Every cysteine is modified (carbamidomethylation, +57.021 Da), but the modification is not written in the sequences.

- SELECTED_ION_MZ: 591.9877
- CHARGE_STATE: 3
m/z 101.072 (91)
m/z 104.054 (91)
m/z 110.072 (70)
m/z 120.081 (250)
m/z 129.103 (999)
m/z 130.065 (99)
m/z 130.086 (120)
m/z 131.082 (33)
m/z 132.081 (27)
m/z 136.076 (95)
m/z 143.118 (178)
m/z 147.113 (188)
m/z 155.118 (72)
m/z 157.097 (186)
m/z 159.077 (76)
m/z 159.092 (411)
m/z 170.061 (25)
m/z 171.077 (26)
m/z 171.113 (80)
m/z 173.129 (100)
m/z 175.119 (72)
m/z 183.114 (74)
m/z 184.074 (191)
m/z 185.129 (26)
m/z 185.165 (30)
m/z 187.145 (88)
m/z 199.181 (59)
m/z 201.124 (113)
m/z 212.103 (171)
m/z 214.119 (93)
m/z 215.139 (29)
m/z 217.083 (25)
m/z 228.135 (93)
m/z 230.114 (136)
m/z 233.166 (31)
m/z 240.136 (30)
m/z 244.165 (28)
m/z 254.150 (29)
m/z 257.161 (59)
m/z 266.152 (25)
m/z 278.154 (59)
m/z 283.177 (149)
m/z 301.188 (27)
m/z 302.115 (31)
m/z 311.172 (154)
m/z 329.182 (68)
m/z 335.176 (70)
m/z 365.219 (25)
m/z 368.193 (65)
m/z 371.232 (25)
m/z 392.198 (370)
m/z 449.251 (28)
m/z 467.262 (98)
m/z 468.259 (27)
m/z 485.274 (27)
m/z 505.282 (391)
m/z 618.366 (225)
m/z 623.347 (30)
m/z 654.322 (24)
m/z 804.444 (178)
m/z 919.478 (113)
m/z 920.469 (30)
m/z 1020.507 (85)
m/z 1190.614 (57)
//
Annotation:
147.113 → y1 +K
278.154 → y2 +M
335.176 → y3 +G
392.198 → y4 +G
505.282 → y5 +L
618.366 → y6 +L
804.444 → y7 +W
919.478 → y8 +D
1190.614 → y11 +GLT
157.097 → b2 +GV
214.119 → b3 +G
485.274 → b6 +ATV
130.086 → y1-NH3
368.193 → b5-H2O
467.262 → b6-H2O
623.347 → b8-H2O
129.103 → a2
143.118 → internal GL-CO
171.113 → internal GL
173.129 → internal TV-CO
183.114 → internal TV-H2O
187.145 → internal LT-CO
201.124 → internal TV
212.103 → internal GAT-H2O
215.139 → internal LT
217.083 → internal TD
228.135 → internal VGA
230.114 → internal GAT
302.115 → internal DW
329.182 → internal VGAT
371.232 → internal ATVV
104.054 → Imm-M
159.092 → Imm-W
Matches:
1. GVGATVVGLTDWLLGGMK (confidence 99%)
Explained intensity: 71%
Cleavages seen: 12 of 17
Observed mass: 1772.941 Da
Order not fixed by the main ion series: G1-V2, A4-V6, G8-T10

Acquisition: The analysed material came from Neurospora crassa. Sample conditions: strain: FGSC 2489; genotype: wild type; medium: Vogel's salts, pre-grown on 2% sucrose; treatment: D-xylose; dose: 2 mM; time: 2 minute. The enzyme used for digestion was trypsin. Instrument for these spectra: Q Exactive.